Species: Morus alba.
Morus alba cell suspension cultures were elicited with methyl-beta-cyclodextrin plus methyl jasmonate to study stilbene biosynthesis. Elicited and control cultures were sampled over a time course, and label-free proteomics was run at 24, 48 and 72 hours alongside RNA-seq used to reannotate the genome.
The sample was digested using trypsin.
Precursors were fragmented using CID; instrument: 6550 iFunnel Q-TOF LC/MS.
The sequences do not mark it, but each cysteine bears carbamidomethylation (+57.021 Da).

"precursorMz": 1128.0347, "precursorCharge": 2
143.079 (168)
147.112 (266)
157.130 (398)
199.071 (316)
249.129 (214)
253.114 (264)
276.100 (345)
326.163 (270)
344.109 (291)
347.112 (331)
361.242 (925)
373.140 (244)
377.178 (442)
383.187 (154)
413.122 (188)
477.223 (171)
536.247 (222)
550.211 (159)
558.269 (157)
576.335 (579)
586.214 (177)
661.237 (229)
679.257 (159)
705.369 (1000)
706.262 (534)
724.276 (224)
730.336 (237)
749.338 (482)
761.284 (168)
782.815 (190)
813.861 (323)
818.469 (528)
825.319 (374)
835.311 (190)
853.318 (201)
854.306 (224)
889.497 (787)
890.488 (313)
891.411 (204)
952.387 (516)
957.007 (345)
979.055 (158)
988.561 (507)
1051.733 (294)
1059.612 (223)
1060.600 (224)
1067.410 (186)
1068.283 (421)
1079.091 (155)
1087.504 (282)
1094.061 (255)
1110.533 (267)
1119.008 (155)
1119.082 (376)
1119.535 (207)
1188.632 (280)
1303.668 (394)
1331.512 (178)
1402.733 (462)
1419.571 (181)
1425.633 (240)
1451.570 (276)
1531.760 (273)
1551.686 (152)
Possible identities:
1. SSDGETFEVDEAVALESQTIK: 99%
Modifications: none | Elemental formula: C95H151N23O40 | Mass error: +2.7 ppm | Cleavages seen: 13 of 20 | Precursor neutral mass: 2254.055 Da | Residues whose order the peaks leave open: S1-G4, E5-F7, S17-Q18, T19-I20
Ion assignments: 705.369: y6, 361.242: y3, 889.497: y8, 576.335: y5, 706.262: b7-H2O, 818.469: y7, 952.387: b9, 988.561: y9, 1402.733: y13, 1303.668: y12, 825.319: a8, 347.112: b4, 1188.632: y11, 1531.760: y14, 147.112: y1, 724.276: b7, 1059.612: y10, 853.318: b8, 835.311: b8-H2O, 1067.410: b10, 1419.571: b14-H2O, 1119.008: prec-H2O^2